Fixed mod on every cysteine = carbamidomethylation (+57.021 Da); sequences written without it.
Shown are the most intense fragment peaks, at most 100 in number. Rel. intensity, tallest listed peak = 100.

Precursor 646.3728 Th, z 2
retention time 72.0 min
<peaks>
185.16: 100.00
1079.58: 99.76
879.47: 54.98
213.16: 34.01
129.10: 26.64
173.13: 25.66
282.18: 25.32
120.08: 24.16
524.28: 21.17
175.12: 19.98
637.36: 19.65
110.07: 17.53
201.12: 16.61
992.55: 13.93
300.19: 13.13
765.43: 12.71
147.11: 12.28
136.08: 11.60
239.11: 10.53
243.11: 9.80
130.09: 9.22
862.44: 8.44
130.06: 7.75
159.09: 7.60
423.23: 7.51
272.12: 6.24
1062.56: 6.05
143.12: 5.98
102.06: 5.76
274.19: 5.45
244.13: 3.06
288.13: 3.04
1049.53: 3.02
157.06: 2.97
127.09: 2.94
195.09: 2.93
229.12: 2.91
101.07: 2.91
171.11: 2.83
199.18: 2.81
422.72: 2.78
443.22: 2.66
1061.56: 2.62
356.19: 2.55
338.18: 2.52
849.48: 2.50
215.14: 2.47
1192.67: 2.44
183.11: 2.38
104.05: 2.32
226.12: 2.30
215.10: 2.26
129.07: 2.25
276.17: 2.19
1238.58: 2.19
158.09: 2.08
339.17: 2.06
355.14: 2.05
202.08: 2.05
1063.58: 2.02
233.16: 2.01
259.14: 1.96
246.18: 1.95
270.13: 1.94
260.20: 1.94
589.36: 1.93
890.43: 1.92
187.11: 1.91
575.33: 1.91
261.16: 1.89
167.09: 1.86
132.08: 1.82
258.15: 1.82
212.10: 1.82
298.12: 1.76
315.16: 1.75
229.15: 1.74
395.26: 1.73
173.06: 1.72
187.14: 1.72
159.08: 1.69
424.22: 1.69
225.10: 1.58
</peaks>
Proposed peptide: VISINQLTFTR, probability 99%
Modified residues: none; Intensity explained: 72%; Bond coverage: 10 of 10; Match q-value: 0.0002; Protein's organism: Dreissena polymorpha; Measured neutral mass: 1290.731 Da; Residues whose order the peaks leave open: none
Fragment annotation: {"a2": 185.16, "y9": 1079.58, "y7": 879.47, "b2": 213.16, "internal IS-CO": 173.13, "b3-H2O": 282.18, "Imm-F": 120.08, "y4": 524.28, "y1": 175.12, "y5": 637.36, "internal IS": 201.12, "y8": 992.55, "b3": 300.19, "y6": 765.43, "internal NQ": 243.11, "y7-NH3": 862.44, "y3": 423.23, "y9-NH3": 1062.56, "Imm-Q": 101.07, "internal SINQ": 443.22, "y9-H2O": 1061.56, "internal INQ": 356.19, "internal LT": 215.14, "y10": 1192.67, "internal IS-H2O": 183.11, "y2": 276.17, "y1-NH3": 158.09, "y2-NH3": 259.14, "internal SIN": 315.16, "b4-H2O": 395.26, "internal LT-CO": 187.14}

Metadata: Origin (species): Dreissena polymorpha. The proteins were cleaved with trypsin. Recorded on Q Exactive HF.